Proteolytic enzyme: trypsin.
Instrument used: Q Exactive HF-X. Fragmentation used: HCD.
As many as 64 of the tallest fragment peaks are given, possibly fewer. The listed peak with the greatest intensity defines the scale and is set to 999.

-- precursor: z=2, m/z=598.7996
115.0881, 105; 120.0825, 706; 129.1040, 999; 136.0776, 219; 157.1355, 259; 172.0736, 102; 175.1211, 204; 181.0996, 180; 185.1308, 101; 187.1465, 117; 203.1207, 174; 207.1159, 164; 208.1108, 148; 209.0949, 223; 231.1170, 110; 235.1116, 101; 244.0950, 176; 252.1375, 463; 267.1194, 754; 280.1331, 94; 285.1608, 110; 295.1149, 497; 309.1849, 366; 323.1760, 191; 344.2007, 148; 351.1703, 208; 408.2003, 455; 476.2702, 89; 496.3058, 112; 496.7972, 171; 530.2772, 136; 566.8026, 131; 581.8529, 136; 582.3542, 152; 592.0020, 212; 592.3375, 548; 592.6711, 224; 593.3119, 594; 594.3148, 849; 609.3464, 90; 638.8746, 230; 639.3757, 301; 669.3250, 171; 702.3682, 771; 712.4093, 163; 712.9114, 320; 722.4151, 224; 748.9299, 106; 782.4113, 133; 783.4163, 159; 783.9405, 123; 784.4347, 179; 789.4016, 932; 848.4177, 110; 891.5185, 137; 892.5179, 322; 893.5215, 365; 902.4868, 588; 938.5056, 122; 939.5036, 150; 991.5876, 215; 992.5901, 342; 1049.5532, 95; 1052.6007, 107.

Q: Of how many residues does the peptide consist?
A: 10 amino acid residues.

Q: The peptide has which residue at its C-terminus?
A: R, that is, arginine.

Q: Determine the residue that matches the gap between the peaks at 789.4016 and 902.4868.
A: gap=113.0852; residue=leucine or isoleucine (L/I); residue mass=113.0841

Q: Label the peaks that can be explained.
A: 175.1211 is y1; 476.2702 is y4; 702.3682 is y6; 789.4016 is y7; 902.4868 is y8; 1049.5532 is y9; 295.1149 is b2; 408.2003 is b3; 231.1170 is b2-CH4SO; 344.2007 is b3-CH4SO; 267.1194 is a2; 566.8026 is prec-CH4SO(2+); 120.0825 is imm. F

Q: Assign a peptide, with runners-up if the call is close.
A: M[Oxidation]FLSPEVAMR
Probability: 0.99